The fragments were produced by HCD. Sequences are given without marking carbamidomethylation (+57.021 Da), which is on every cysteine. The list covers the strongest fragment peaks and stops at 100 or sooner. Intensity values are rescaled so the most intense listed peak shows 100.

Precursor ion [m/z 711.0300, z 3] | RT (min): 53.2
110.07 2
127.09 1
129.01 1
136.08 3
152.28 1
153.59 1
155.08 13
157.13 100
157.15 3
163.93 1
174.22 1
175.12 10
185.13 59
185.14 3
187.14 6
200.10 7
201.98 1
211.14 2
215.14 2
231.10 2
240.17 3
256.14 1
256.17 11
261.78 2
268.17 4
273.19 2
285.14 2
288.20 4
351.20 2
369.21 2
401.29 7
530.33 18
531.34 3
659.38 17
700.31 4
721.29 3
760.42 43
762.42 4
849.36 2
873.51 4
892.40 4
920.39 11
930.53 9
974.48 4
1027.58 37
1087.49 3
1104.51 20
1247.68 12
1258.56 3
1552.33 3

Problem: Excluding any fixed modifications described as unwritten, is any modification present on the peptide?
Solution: The answer is no.

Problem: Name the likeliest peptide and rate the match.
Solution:
1. ALAQDTFHGYPGITEELLR, 0.99

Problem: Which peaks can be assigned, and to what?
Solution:
ion	m/z
Imm-H	110.07
internal PG-CO	127.09
Imm-Y	136.08
internal PG	155.08
a_2	157.13
y_1	175.12
b_2	185.13
internal IT-CO	187.14
internal AQ	200.10
internal IT	215.14
internal TE	231.10
b_3	256.17
internal PGI	268.17
internal FH	285.14
y_2	288.20
internal PGIT	369.21
y_3	401.29
y_4	530.33
y_5	659.38
y_6	760.42
y_7	873.51
y_8	930.53
y_9	1027.58
b_10-NH3	1087.49
b_10	1104.51
y_11	1247.68

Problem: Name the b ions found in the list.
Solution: b2, b3 and b10.

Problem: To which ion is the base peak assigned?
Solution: The ion a_2 gives the peak at m/z 157.13; it corresponds to the first 2 residues (AL), charge 1+, minus CO.